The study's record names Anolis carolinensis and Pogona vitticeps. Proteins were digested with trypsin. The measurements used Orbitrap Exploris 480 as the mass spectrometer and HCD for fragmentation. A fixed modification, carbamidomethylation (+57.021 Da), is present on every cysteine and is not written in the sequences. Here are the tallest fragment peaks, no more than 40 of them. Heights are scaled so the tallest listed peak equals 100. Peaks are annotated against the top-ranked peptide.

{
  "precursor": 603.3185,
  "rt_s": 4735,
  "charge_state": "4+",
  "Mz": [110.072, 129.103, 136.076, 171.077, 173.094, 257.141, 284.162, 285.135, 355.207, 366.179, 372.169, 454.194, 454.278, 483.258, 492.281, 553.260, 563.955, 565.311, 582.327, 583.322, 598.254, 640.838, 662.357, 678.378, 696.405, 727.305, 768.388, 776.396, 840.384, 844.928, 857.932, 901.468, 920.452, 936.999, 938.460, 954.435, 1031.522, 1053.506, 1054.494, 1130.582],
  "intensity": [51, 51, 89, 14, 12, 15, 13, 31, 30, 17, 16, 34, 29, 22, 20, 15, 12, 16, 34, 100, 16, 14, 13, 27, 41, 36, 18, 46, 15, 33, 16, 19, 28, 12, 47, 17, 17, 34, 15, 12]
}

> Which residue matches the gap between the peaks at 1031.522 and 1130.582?
Delta = 99.060; match: valine (V) (residue mass 99.068).

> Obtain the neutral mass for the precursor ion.
With 1.00728 as the proton mass, (m/z − 1.00728) × 4 = 2409.245 Da.

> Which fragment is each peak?
m/z 355.207: y3 +HAK
m/z 454.278: y4 +V
m/z 583.322: y5 +E
m/z 696.405: y6 +I
m/z 1031.522: y9 +GDY
m/z 1130.582: y10 +V
m/z 285.135: b2 +HF
m/z 372.169: b3 +S
m/z 727.305: b6 +PEE
m/z 840.384: b7 +L
m/z 954.435: b8 +N
m/z 1053.506: b9 +V
m/z 640.838: b11++ +KV
m/z 776.396: b14++ +VGD
m/z 857.932: b15++ +Y
m/z 129.103: y1-H2O
m/z 565.311: y5-H2O
m/z 257.141: a2
m/z 366.179: int EVH
m/z 110.072: H immonium
m/z 136.076: Y immonium

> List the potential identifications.
HFSPEELNVKVVGDYIEVHAK, probability 99%

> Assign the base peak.
The ion y5 gives the peak at m/z 583.322; it corresponds to the last 5 residues (EVHAK), charge 1+.

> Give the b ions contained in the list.
b2, b3, b6, b7, b8, b9, b11, b14 and b15.

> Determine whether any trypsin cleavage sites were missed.
Yes, 1; the enzyme did not cut after K10.